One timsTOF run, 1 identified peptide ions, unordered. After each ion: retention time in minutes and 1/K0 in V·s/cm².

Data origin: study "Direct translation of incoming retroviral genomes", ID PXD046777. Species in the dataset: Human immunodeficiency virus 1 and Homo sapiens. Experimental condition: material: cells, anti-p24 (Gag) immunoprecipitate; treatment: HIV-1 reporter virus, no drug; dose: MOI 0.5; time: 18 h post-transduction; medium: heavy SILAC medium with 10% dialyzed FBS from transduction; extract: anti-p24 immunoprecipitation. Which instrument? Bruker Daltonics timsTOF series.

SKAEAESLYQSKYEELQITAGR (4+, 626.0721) RT 18.5 min; 1/K0 = 0.913